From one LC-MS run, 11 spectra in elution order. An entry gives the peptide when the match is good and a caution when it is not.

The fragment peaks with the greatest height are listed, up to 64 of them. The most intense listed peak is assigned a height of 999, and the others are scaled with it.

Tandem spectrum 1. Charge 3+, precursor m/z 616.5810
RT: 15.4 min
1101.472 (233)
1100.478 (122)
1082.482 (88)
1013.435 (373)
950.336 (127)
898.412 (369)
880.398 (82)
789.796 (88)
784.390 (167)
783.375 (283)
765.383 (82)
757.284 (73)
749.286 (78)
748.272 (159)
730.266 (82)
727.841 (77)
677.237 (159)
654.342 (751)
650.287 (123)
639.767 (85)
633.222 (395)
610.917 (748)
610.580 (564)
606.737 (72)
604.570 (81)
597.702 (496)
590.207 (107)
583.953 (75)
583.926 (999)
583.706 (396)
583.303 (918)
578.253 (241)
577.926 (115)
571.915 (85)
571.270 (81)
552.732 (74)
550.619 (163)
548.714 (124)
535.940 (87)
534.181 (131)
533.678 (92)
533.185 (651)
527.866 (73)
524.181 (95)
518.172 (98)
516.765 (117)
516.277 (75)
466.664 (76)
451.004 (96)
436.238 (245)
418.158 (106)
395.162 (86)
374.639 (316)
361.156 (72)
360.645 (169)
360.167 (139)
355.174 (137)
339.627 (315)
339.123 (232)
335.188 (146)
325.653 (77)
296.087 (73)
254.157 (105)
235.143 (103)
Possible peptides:
- RTHS(+79.97)DASDDEAFTTSK	55%
- RT(+79.97)HSDASDDEAFTTSK	40%
Source protein: Rho GTPase-activating protein 5 (ARHGAP5, Q13017)
Peak labels for the leading candidate: 325.653 (b6-H3PO4 2+); 335.188 (y3); 339.123 (b5 2+); 374.639 (b6 2+); 418.158 (b7 2+); 436.238 (y4); 466.664 (b8-H2O 2+); 524.181 (b9-H2O 2+); 533.185 (b9 2+); 548.714 (b10-H3PO4 2+); 583.303 (y5); 583.926 (precursor-H3PO4 3+); 597.702 (b10 2+); 610.580 (precursor-H2O 3+); 610.917 (precursor-NH3 3+); 633.222 (b11 2+); 650.287 (b6-H3PO4); 654.342 (y6); 677.237 (b5); 730.266 (b6-H2O); 748.272 (b6); 757.284 (b13 2+); 765.383 (y7-H2O); 783.375 (y7); 880.398 (y8-H2O); 898.412 (y8); 950.336 (b8); 1013.435 (y9); 1100.478 (y10)

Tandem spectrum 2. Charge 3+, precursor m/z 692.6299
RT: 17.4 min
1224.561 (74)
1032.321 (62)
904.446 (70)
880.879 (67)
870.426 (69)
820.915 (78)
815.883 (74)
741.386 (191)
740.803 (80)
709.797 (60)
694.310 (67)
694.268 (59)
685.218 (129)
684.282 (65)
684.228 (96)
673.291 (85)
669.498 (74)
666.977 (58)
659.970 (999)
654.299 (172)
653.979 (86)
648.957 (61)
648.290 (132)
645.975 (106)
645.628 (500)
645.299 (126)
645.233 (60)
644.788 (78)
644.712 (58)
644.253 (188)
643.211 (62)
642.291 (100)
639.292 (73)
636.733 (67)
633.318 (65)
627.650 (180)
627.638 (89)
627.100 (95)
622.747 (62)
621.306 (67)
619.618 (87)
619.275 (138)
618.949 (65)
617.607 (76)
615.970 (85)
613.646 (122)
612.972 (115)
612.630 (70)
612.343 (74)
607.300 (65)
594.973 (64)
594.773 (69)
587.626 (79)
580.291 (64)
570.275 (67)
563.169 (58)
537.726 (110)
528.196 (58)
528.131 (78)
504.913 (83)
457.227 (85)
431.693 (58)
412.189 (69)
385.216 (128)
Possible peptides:
- TS(+79.97)S(+79.97)KHKEDVYENLHTK	30%
- T(+79.97)SS(+79.97)KHKEDVYENLHTK	30%
- T(+79.97)S(+79.97)SKHKEDVYENLHTK	30%
Source protein: Tyrosine-protein phosphatase non-receptor type 6 (PTPN6, P29350)
Peak labels for the leading candidate: 385.216 (y3); 537.726 (b9-H3PO4 2+); 612.343 (y5); 659.970 (precursor-H3PO4 3+); 740.803 (b12-H3PO4 2+); 741.386 (y6); 820.915 (y13 2+); 904.446 (y7)

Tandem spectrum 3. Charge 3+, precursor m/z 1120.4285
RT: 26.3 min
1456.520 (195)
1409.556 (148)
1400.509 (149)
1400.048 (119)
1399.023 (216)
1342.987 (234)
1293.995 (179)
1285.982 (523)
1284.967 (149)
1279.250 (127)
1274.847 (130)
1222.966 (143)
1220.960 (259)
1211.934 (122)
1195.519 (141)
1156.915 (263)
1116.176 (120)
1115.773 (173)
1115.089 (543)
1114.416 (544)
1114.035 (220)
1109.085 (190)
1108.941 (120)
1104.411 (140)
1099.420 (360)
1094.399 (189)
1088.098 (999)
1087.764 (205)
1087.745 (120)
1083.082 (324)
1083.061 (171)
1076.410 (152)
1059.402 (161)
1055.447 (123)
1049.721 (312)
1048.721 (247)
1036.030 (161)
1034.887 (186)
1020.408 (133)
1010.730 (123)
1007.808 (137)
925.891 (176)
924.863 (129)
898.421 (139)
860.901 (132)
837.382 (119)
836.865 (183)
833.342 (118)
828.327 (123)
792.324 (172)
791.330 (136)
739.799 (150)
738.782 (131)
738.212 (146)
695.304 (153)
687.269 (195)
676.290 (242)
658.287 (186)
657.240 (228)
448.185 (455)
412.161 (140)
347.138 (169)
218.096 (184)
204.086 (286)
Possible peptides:
- GGTMTDLDEQEDESM(+15.99)ETTGKDEDENS(+79.97)TGNK	40%
- GGTMTDLDEQEDESM(+15.99)ETTGKDEDENST(+79.97)GNK	15%
Peak labels for the leading candidate: 347.138 (b4); 448.185 (b5); 658.287 (b7-H2O); 676.290 (b7); 687.269 (y12 2+); 791.330 (b8); 1048.721 (y27 3+); 1087.764 (precursor-H3PO4 3+); 1114.416 (precursor-H2O 3+); 1211.934 (y21-NH3 2+); 1284.967 (y22 2+); 1399.023 (y24 2+); 1456.520 (y25 2+)

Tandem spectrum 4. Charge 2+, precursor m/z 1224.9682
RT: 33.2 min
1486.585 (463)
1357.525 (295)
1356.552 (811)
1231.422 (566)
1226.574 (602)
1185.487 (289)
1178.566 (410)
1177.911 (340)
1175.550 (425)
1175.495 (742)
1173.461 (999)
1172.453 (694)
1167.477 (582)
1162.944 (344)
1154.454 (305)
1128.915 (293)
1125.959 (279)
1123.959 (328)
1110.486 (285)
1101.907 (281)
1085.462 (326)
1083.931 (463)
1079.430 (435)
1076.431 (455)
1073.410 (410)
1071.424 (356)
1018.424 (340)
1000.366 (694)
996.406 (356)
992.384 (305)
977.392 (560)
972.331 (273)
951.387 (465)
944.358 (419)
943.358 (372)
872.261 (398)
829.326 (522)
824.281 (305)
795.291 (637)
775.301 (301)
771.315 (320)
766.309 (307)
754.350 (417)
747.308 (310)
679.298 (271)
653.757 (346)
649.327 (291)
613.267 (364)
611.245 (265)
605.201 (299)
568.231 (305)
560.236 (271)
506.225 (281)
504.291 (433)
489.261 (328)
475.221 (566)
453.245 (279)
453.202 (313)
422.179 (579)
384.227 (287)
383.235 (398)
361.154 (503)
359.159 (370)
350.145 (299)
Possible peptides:
- LSS(+79.97)LSSQT(+79.97)EPTSAGDQYDC(+57.02)SR	15%
- LSS(+79.97)LSS(+79.97)QTEPTSAGDQYDC(+57.02)SR	15%
- LSSLS(+79.97)SQT(+79.97)EPTSAGDQYDC(+57.02)SR	10%
- LSSLS(+79.97)S(+79.97)QTEPTSAGDQYDC(+57.02)SR	10%
Peak labels for the leading candidate: 383.235 (b4-H3PO4); 422.179 (y3); 568.231 (b5); 766.309 (b7-NH3); 943.358 (y7); 944.358 (y7 iso1); 1000.366 (y8); 1071.424 (y9); 1356.552 (y12)

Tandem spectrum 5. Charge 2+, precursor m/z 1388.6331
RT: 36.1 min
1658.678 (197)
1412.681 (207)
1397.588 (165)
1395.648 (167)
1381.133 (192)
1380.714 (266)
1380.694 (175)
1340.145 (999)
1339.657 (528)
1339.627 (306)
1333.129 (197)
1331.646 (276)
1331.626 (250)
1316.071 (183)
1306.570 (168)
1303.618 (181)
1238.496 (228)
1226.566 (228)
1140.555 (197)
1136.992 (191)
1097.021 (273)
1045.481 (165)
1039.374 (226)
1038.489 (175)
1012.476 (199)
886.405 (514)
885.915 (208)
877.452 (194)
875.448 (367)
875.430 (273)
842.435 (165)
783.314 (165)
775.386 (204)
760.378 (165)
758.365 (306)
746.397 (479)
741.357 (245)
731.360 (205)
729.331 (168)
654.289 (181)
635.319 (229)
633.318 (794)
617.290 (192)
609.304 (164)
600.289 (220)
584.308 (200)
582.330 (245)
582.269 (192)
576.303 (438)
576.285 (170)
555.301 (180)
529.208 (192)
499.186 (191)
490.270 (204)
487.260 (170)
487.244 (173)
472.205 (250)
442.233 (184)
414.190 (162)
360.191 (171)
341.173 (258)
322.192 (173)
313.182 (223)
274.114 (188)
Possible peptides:
- TKQEPSSQGS(+79.97)QSALQTYELGSENVK	55%
- TKQEPSSQGSQS(+79.97)ALQTYELGSENVK	15%
- TKQEPS(+79.97)SQGSQSALQTYELGSENVK	5%
- TKQEPSS(+79.97)QGSQSALQTYELGSENVK	5%
Source protein: Transmembrane protein 154 (TMEM154, Q6P9G4)
Peak labels for the leading candidate: 487.244 (b4); 576.303 (y5); 584.308 (b5); 633.318 (y6); 746.397 (y7); 758.365 (b7); 875.448 (y8); 1012.476 (b10-H3PO4); 1136.992 (y21-NH3 2+); 1238.496 (b11); 1306.570 (b24-H2O 2+); 1339.657 (precursor-H3PO4 2+); 1380.694 (y12)

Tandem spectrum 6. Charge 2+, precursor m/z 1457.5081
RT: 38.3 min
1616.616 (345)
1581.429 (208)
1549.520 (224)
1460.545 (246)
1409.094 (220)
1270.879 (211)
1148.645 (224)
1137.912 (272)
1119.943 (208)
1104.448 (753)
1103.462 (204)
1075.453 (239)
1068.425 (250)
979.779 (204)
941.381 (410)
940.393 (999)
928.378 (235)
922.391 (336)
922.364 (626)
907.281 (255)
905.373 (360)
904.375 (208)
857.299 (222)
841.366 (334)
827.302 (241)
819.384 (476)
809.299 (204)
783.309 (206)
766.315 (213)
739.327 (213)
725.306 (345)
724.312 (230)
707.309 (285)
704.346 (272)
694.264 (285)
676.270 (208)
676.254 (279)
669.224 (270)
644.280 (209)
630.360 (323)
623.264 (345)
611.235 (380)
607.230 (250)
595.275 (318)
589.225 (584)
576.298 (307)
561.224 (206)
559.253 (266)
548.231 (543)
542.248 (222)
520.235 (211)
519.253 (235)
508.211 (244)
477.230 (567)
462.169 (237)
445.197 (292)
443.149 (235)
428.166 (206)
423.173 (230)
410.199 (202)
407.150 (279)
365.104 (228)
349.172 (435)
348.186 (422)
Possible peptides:
- ESTGSYSDLYPDSDDS(+79.97)S(+79.97)EDQVENSK	40%
- ESTGSYSDLYPDS(+79.97)DDS(+79.97)SEDQVENSK	30%
- ESTGSYSDLYPDS(+79.97)DDSS(+79.97)EDQVENSK	20%
Source protein: Ubiquitin carboxyl-terminal hydrolase 34 (USP34, Q70CQ2)
Peak labels for the leading candidate: 348.186 (y3); 477.230 (y4); 576.298 (y5); 607.230 (b6-H2O); 694.264 (b7-H2O); 704.346 (y6); 809.299 (b8-H2O); 819.384 (y7); 827.302 (b8); 857.299 (y15-H3PO4 2+); 922.391 (b9-H2O); 940.393 (b9); 1075.453 (a10); 1103.462 (b10)

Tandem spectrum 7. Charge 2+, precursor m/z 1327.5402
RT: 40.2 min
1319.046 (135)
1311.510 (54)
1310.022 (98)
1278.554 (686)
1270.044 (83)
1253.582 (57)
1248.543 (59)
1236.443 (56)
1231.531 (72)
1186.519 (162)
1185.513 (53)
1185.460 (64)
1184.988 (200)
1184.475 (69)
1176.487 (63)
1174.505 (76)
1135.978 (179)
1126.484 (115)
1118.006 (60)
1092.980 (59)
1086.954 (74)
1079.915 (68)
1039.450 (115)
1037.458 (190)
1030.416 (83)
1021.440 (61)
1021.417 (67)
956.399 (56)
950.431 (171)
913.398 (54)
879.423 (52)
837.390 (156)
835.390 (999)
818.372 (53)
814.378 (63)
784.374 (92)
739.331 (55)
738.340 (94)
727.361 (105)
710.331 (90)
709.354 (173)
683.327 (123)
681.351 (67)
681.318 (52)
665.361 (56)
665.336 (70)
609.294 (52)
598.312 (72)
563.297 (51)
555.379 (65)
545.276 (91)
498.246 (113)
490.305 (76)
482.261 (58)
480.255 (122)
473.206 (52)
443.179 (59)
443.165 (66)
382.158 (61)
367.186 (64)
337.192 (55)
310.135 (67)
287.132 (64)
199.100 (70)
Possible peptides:
- GQTPLTEGS(+79.97)EDLDGHSDPEESFAR	98%
Chemical formula: C106H161N30O48P; Mass error: -6.0 ppm; Matched intensity: 51%; Source protein: Reticulophagy regulator 3 (RETREG3, Q86VR2)
Peak labels: 287.132 (b3); 443.179 (internal-PEES); 480.255 (y4); 598.312 (b6); 609.294 (y5); 709.354 (b7-H2O); 710.331 (b7-NH3); 727.361 (b7); 738.340 (y6); 784.374 (b8); 818.372 (y7-NH3); 835.390 (y7); 950.431 (y8); 1030.416 (y19-H3PO4 2+); 1037.458 (y9); 1086.954 (y20-H3PO4 2+); 1174.505 (y10); 1184.475 (y21 2+); 1231.531 (y11); 1278.554 (precursor-H3PO4 2+); 1319.046 (precursor-NH3 2+)

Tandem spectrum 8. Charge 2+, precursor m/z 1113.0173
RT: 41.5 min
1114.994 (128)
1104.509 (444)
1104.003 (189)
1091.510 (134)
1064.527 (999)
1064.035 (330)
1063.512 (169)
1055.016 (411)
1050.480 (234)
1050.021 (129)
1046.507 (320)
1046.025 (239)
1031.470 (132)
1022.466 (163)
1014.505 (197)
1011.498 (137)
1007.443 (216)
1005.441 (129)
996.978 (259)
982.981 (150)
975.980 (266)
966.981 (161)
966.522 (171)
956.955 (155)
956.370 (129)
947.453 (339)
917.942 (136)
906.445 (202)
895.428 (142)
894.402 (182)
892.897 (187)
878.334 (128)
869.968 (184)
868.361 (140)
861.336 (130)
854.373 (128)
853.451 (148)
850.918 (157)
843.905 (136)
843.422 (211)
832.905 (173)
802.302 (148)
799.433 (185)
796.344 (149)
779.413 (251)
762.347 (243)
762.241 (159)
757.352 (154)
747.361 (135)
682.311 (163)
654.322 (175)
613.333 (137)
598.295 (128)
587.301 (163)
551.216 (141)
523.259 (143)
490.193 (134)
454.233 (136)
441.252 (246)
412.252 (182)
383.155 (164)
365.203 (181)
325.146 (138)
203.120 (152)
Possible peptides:
- S(+79.97)ASSLNHTILAGVHSNDHSVV	60%
- SASSLNHT(+79.97)ILAGVHSNDHSVV	10%
- SASS(+79.97)LNHTILAGVHSNDHSVV	10%
- SAS(+79.97)SLNHTILAGVHSNDHSVV	10%
Source protein: Lysophosphatidic acid receptor 1 (LPAR1, Q92633)
Peak labels for the leading candidate: 441.252 (y4); 757.352 (y7); 843.905 (b17-H3PO4 2+); 878.334 (b8); 892.897 (b17 2+); 894.402 (y8); 1050.480 (y10); 1064.035 (precursor-H3PO4 2+); 1104.003 (precursor-H2O 2+); 1104.509 (b10)

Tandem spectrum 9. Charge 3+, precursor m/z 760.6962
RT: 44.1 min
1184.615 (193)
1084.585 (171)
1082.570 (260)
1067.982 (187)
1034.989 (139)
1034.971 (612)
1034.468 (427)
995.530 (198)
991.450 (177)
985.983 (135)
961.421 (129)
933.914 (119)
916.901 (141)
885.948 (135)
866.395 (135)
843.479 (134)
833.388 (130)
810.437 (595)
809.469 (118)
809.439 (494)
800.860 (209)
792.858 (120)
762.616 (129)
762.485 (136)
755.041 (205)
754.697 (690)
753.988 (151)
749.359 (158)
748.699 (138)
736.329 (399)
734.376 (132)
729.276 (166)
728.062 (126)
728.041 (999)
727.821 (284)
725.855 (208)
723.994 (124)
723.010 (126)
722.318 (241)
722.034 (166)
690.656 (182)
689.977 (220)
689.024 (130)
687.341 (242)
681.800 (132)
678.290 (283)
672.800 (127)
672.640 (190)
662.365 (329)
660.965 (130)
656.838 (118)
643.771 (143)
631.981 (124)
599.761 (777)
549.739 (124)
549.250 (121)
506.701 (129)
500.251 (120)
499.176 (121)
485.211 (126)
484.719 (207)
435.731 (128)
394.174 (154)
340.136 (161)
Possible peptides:
- LVSNHS(+79.97)LHETSSVFVDSLTK	65%
- LVS(+79.97)NHSLHETSSVFVDSLTK	25%
Source protein: Filamin-A (FLNA, P21333)
Peak labels for the leading candidate: 435.731 (b8-H3PO4 2+); 484.719 (b8 2+); 500.251 (b9-H3PO4 2+); 549.250 (b9 2+); 599.761 (b10 2+); 656.838 (y12 2+); 662.365 (y6); 678.290 (b12-NH3 2+); 687.341 (b13-H3PO4 2+); 689.977 (y18 3+); 727.821 (b13-NH3 2+); 728.041 (precursor-H3PO4 3+); 736.329 (b13 2+); 754.697 (precursor-H2O 3+); 755.041 (precursor-NH3 3+); 800.860 (b14-H2O 2+); 809.439 (y7); 916.901 (b16 2+); 995.530 (y9); 1034.468 (y18 2+); 1034.971 (y18 2+ iso1); 1082.570 (y10)

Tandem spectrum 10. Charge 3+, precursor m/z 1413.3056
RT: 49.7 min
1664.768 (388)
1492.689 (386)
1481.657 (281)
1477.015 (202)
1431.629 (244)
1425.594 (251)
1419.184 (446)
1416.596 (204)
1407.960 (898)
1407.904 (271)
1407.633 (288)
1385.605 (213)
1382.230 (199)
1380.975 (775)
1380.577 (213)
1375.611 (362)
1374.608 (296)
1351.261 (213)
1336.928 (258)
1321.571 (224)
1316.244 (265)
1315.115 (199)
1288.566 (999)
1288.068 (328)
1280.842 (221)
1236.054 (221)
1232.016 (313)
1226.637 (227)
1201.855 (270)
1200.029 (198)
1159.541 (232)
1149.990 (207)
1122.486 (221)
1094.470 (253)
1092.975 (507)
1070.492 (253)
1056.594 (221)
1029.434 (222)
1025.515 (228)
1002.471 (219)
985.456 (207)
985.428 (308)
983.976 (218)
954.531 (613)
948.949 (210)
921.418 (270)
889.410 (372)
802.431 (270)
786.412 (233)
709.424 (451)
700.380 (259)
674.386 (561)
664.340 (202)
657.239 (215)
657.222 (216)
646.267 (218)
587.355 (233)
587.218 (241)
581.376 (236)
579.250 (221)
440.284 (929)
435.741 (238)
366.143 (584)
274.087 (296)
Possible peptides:
- RLPTIQSSATSNSSEEAESEGGY(+79.97)ITANTDTEEQSFPVPK	10%
- RLPTIQSSATS(+79.97)NSSEEAESEGGYITANTDTEEQSFPVPK	10%
- RLPTIQSSATSNS(+79.97)SEEAESEGGYITANTDTEEQSFPVPK	10%
- RLPTIQSSATSNSS(+79.97)EEAESEGGYITANTDTEEQSFPVPK	10%
Peak labels for the leading candidate: 440.284 (y4); 581.376 (b5); 587.355 (y5); 674.386 (y6); 709.424 (b6); 802.431 (y7); 954.531 (b9); 1288.068 (b24 2+); 1407.633 (precursor-NH3 3+); 1407.960 (precursor-NH3 3+ iso1); 1481.657 (b28 2+)

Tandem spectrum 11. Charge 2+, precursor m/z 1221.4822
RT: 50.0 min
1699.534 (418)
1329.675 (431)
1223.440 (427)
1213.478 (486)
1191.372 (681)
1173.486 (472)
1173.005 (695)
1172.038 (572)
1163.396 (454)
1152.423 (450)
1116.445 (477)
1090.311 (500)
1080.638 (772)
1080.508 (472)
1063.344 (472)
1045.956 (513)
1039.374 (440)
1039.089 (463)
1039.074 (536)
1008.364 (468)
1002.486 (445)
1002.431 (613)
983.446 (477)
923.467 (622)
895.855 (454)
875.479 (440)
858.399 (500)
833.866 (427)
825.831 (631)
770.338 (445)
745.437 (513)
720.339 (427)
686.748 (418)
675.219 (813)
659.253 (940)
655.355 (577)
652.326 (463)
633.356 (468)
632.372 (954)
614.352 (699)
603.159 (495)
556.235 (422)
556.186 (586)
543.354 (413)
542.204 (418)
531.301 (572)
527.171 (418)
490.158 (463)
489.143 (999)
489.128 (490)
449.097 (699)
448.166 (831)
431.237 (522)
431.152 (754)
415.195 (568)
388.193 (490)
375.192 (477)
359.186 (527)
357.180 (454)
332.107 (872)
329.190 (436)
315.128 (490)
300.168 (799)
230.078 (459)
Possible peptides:
- IWDEDEESTDTS(+79.97)EIGVET(+79.97)VK	20%
- IWDEDEESTDT(+79.97)SEIGVET(+79.97)VK	5%
- IWDEDEES(+79.97)TDTS(+79.97)EIGVETVK	5%
- IWDEDEEST(+79.97)DTSEIGVET(+79.97)VK	5%
Peak labels for the leading candidate: 300.168 (b2); 415.195 (b3); 556.235 (y4); 614.352 (y6-H3PO4)

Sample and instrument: Source species: Homo sapiens. Digest: trypsin. The data come from autoflex.